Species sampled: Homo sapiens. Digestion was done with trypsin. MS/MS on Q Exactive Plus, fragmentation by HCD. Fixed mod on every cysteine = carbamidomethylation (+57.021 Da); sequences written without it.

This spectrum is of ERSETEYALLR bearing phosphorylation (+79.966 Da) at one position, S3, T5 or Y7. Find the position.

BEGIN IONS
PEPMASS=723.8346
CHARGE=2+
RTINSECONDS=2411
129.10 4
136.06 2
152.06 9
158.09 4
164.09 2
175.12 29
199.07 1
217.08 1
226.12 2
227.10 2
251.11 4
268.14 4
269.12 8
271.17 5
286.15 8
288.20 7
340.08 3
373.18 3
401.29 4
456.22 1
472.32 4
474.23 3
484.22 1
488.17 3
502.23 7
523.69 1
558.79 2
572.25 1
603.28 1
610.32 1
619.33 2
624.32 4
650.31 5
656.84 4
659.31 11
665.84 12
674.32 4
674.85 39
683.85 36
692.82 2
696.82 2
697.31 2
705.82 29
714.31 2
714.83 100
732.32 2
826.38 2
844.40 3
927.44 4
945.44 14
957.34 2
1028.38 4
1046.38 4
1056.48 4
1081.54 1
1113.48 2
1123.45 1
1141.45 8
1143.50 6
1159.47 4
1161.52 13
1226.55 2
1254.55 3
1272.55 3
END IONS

The peptide is ERSETEY[Phospho]ALLR; the site is Y7. b5 at 603.28, b6 at 732.32 and y6 at 844.40 can be explained by Y7 but not by T5. The modification must be on Y7, not on S3, to fit b3 at 373.18, b4 at 502.23 and y7 at 945.44.

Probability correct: 99%
Ion assignments: 175.12 -> y1; 288.20 -> y2; 401.29 -> y3; 472.32 -> y4; 844.40 -> y6; 945.44 -> y7; 1161.52 -> y9; 659.31 -> y10²⁺; 286.15 -> b2; 373.18 -> b3; 502.23 -> b4; 603.28 -> b5; 732.32 -> b6; 488.17 -> b7²⁺; 1046.38 -> b8; 523.69 -> b8²⁺; 1159.47 -> b9; 1272.55 -> b10; 158.09 -> y1-NH3; 271.17 -> y2-NH3; 826.38 -> y6-H2O; 927.44 -> y7-H2O; 1056.48 -> y8-H2O; 1143.50 -> y9-H2O; 572.25 -> y9-H2O²⁺; 650.31 -> y10-H2O²⁺; 268.14 -> b2-H2O; 269.12 -> b2-NH3; 484.22 -> b4-H2O; 714.31 -> b6-H2O; 1028.38 -> b8-H2O; 1141.45 -> b9-H2O; 1254.55 -> b10-H2O; 474.23 -> a4; 674.85 -> precursor-H3PO4²⁺; 714.83 -> precursor-H2O²⁺; 199.07 -> SE-H2O internal; 217.08 -> SE internal